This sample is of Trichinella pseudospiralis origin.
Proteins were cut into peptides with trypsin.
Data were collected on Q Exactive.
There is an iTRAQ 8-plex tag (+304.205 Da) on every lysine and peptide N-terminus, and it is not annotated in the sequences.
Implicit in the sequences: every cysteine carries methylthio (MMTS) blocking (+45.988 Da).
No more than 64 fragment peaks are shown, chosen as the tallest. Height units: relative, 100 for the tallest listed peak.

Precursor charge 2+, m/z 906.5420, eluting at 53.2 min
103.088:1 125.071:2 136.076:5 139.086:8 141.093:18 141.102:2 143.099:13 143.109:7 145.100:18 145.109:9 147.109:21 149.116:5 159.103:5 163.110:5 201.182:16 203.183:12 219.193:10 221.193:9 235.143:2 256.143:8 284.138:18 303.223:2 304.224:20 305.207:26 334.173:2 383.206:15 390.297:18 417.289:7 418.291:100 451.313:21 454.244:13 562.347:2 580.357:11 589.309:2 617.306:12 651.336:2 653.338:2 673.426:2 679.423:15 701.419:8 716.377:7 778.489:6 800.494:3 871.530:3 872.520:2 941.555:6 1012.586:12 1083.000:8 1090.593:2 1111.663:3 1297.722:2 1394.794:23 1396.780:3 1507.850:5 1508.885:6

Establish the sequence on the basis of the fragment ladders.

The 2+ precursor ion, m/z 906.5420, has neutral mass 1811.069 Da.

Take water plus a proton (19.018) as the start and read the y series from the C-terminus:
y1 451.313: +432.295 = K(+304.21)
y2 580.357: +129.044 = E
y3 679.423: +99.066 = V
y4 778.489: +99.066 = V
y5 941.555: +163.066 = Y
y6 1012.586: +71.031 = A
y7 1111.663: +99.077 = V
y9 1394.794: +283.131 = a gap, perhaps P + W
Remainder from the last y ion to MH+: 417.28 = L/I with the terminal +304.21

The b series is read from the N-terminus and starts from a proton (1.007):
b1 418.291: +417.284 = L/I with the terminal +304.21
b3 701.419: +283.128 = a gap, perhaps P + W
b4 800.494: +99.075 = V
b5 871.530: +71.036 = A

These singly charged ions give only part of the sequence: L[gap 283.128]VAYVVEK. Each L may be isoleucine.

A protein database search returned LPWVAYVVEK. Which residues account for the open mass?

283.128 = PW (calculated 283.132)
Total: 1811.081 Da calculated, 1811.069 Da from the precursor.

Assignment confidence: 99%
Fragment ions:
imm(Y): 136.076
int(PW-CO): 256.143
int(PW): 284.138
intact tag: 305.207
int(VAY): 334.173
int(PWV): 383.206
a(1): 390.297
b(1): 418.291
y(1): 451.313
y(2)-H2O: 562.347
y(2): 580.357
int(PWVAY): 617.306
a(3): 673.426
y(3): 679.423
b(3): 701.419
y(4): 778.489
b(4): 800.494
b(5): 871.530
y(5): 941.555
y(6): 1012.586
y(7): 1111.663
y(8): 1297.722
y(9): 1394.794